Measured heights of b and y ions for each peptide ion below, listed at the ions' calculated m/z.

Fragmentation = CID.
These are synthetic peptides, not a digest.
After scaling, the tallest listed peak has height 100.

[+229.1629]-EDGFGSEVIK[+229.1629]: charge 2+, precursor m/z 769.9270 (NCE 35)
359.213 20 b1
376.276 55 y1
402.755 6 y5 2+
474.240 98 b2
489.360 30 y2
531.261 12 b3
588.428 32 y3
678.330 21 b4
717.471 12 y4
735.351 14 b5
804.503 14 y5
822.383 10 b6
861.524 34 y6
951.426 40 b7
1008.593 9 y7
1050.494 38 b8
1065.614 100 y8
1163.578 38 b9
1180.641 19 y9

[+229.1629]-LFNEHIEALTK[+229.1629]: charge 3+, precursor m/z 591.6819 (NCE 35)
343.254 1 b1
376.276 25 y1
435.737 100 b5 2+
452.289 1 y6 2+
477.323 48 y2
490.323 2 b2
492.279 43 b6 2+
520.819 4 y7 2+
556.801 93 b7 2+
604.366 2 b3
642.361 3 y9 2+
648.861 31 b9 2+
661.445 27 y4
699.385 11 b10 2+
715.896 1 y10 2+
733.408 21 b4
790.487 42 y5
870.467 16 b5
903.571 7 y6

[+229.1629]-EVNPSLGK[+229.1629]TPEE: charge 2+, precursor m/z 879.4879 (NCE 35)
359.213 39 b1
374.156 6 y3
458.281 32 b2
475.203 6 y4
545.303 3 y8 2+
572.324 72 b3
593.829 5 y9 2+
642.390 64 b8 2+
669.377 7 b4
692.914 100 b9 2+
700.385 1 y11 2+
741.440 5 b10 2+
756.409 20 b5
805.961 89 b11 2+
832.461 10 y5
869.493 21 b6
889.483 35 y6
926.514 10 b7
1002.567 16 y7
1089.599 10 y8
1186.652 97 y9
1283.772 13 b8
1300.695 31 y10
1384.820 9 b9
1399.763 15 y11

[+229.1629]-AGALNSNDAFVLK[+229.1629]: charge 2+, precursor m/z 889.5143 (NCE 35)
301.207 7 b1
358.229 11 b2
376.276 36 y1
429.266 25 b3
489.360 39 y2
542.350 24 b4
588.428 25 y3
656.393 25 b5
735.497 17 y4
743.425 9 b6
806.534 98 y5
857.468 12 b7
921.561 10 y6
972.495 100 b8
1035.604 9 y7
1043.532 19 b9
1122.636 20 y8
1190.600 30 b10
1236.679 29 y9
1289.669 38 b11
1349.763 17 y10
1402.753 34 b12
1420.800 9 y11
1477.821 15 y12

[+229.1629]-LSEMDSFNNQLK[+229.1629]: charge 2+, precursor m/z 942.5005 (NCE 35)
343.254 8 b1
376.276 19 y1
430.286 6 b2
489.360 11 y2
559.329 19 b3
617.418 7 y3
690.369 11 b4
731.461 10 y4
805.396 100 b5
845.504 13 y5
892.428 10 b6
992.573 9 y6
1039.497 8 b7
1079.605 78 y7
1153.540 8 b8
1194.632 14 y8
1267.583 7 b9
1325.672 16 y9
1395.641 13 b10
1454.715 5 y10
1508.725 18 b11
1541.747 19 y11

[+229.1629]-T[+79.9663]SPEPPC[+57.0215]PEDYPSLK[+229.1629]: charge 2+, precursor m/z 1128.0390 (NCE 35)
376.276 8 y1
411.184 10 b1
489.360 5 y2
498.216 6 b2
576.392 2 y3
595.269 3 b3
673.445 28 y4
724.312 55 b4
766.387 17 y11 2+
821.364 3 b5
836.508 100 y5
879.435 6 y13 2+
918.417 1 b6
922.951 8 y14 2+
951.535 10 y6
1078.448 16 b7
1080.578 8 y7
1177.630 29 y8
1304.543 7 b9
1337.661 2 y9
1419.570 36 b10
1434.714 4 y10
1531.766 79 y11
1582.633 10 b11
1660.809 2 y12
1757.862 16 y13
1844.894 13 y14
1879.802 3 b14

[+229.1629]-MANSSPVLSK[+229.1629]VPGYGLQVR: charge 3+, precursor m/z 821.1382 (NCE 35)
361.211 9 b1
402.246 2 y3
432.248 8 b2
445.248 3 y8 2+
515.330 2 y4
546.291 7 b3
572.352 6 y5
633.323 10 b4
673.411 9 y10 2+
716.927 70 y11 2+
720.355 19 b5
735.415 7 y6
737.429 91 b10 2+
773.469 28 y12 2+
786.963 62 b11 2+
792.436 15 y7
835.489 2 b12 2+
864.000 4 b13 2+
871.530 28 y14 2+
889.489 100 y8
915.046 7 y15 2+
916.476 13 b7
945.532 9 b14 2+
958.562 9 y16 2+
974.042 5 b15 2+
988.557 18 y9
1015.583 16 y17 2+
1029.560 8 b8
1030.584 13 b16 2+
1051.102 32 y18 2+
1094.614 13 b17 2+
1116.592 29 b9
1144.148 19 b18 2+
1345.815 2 y10
1432.847 6 y11
1545.931 2 y12
1572.918 2 b11

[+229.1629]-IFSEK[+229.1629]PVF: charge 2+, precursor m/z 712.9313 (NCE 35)
343.254 28 b1
362.207 3 y3
490.323 15 b2
532.331 61 b5 2+
541.808 2 y7 2+
577.355 7 b3
580.858 13 b6 2+
630.392 100 b7 2+
706.397 16 b4
719.465 14 y4
848.508 5 y5
935.540 18 y6
1063.655 13 b5
1082.608 47 y7

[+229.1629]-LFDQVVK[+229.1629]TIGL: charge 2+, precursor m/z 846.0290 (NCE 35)
343.254 16 b1
490.323 10 b2
543.858 1 y8 2+
605.350 96 b3
644.905 59 b7 2+
695.429 63 b8 2+
733.408 21 b4
751.971 100 b9 2+
760.513 25 y5
780.482 59 b10 2+
859.581 16 y6
931.545 20 b6
958.650 11 y7
1086.708 62 y8
1201.735 11 y9
1288.803 2 b7
1348.804 19 y10
1389.851 2 b8

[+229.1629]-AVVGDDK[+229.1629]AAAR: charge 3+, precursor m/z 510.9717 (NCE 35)
175.119 9 y1
246.156 1 y2
301.207 7 b1
317.193 2 y3
373.248 75 y5 2+
388.230 3 y4
400.276 9 b2
430.761 100 y6 2+
488.275 4 y7 2+
499.344 11 b3
516.785 2 y8 2+
556.366 3 b4
566.320 11 y9 2+
572.342 18 b7 2+
607.861 23 b8 2+
615.854 11 y10 2+
643.379 41 b9 2+
671.393 39 b5
678.898 59 b10 2+
745.488 2 y5
786.419 26 b6

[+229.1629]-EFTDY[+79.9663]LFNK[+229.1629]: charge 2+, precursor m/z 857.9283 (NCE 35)
359.213 5 b1
376.276 26 y1
490.319 4 y2
506.281 3 b2
605.291 2 y7 2+
607.329 2 b3
637.387 4 y3
678.826 2 y8 2+
722.356 100 b4
750.471 5 y4
965.385 5 b5
993.501 7 y5
1078.470 2 b6
1108.528 2 y6
1209.575 4 y7
1225.538 3 b7
1339.581 10 b8
1356.644 4 y8